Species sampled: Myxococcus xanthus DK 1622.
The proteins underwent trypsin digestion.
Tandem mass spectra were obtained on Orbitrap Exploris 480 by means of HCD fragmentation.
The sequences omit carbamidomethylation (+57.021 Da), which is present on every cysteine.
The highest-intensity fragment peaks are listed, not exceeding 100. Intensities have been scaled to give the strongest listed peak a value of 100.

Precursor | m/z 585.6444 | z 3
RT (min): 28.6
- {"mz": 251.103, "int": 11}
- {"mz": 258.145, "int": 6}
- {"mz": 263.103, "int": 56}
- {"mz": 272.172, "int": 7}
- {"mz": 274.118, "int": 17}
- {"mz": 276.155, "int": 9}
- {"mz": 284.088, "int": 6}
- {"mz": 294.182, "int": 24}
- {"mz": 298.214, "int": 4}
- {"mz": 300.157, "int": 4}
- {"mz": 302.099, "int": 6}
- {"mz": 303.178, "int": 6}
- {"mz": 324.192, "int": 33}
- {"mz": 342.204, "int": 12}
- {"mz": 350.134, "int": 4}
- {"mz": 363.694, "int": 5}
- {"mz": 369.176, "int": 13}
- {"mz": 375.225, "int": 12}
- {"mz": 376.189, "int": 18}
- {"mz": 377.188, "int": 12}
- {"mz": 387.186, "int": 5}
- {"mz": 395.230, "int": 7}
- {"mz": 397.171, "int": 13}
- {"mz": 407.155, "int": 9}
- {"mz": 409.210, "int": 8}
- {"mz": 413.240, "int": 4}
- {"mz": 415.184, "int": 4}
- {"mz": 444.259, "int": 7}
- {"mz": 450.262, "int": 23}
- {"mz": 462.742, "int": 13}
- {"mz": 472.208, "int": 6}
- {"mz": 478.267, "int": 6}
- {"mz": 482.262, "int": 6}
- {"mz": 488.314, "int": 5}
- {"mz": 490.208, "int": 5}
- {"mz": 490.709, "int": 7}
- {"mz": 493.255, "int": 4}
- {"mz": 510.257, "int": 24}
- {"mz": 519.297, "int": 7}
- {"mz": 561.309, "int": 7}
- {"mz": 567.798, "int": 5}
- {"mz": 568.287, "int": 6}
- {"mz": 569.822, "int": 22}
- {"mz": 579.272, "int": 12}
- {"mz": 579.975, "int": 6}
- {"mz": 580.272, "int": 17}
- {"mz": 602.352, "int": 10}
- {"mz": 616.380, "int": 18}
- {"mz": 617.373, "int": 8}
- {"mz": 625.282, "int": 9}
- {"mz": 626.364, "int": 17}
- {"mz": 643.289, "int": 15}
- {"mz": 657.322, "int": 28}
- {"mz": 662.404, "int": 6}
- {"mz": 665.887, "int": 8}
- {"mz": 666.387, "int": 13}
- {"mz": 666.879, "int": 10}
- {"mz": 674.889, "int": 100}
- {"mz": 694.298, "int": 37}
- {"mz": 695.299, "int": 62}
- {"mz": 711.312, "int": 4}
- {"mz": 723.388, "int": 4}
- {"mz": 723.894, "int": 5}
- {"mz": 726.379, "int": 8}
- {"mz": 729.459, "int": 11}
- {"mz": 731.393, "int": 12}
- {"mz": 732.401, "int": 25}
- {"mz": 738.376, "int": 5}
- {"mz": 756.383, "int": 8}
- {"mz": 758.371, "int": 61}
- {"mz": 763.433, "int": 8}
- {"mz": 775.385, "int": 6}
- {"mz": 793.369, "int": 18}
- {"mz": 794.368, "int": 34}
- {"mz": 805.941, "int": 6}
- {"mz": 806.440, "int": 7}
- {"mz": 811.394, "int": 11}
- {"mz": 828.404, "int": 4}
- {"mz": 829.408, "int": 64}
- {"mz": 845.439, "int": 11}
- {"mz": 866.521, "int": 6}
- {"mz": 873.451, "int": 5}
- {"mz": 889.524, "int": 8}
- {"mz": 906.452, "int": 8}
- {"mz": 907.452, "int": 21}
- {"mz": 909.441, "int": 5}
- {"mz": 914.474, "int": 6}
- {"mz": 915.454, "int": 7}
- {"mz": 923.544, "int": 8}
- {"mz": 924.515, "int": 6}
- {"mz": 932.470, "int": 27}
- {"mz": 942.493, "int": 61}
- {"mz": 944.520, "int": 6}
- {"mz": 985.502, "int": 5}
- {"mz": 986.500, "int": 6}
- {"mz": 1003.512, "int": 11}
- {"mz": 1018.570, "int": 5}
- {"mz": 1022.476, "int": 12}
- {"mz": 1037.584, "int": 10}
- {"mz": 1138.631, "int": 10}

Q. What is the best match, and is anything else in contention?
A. GSFDPLTNGHLSLIQR
Match confidence: high, 99%

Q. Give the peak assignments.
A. b3-H2O = 274.118, y2 = 303.178, int. SFD = 350.134, b4 = 407.155, y9^2+ = 519.297, y10-NH3^2+ = 561.309, y10^2+ = 569.822, p-NH3^3+ = 579.975, y5 = 616.380, y11^2+ = 626.364, y12-H2O^2+ = 665.887, y12^2+ = 674.889, y13-H2O^2+ = 723.388, y13-NH3^2+ = 723.894, y6 = 729.459, y13^2+ = 732.401, y14^2+ = 805.941, y14^2+ isotope = 806.440, y7 = 866.521, y8 = 923.544, y9 = 1037.584, y10 = 1138.631

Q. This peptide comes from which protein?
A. Phosphopantetheine adenylyltransferase (coaD, Q1D6Z1), residues 8 to 23.

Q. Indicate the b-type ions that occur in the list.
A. b4.

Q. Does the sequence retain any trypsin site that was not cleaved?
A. The peptide contains none.

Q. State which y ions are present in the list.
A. y2, y5, y6, y7, y8, y9, y10, y11, y12, y13 and y14.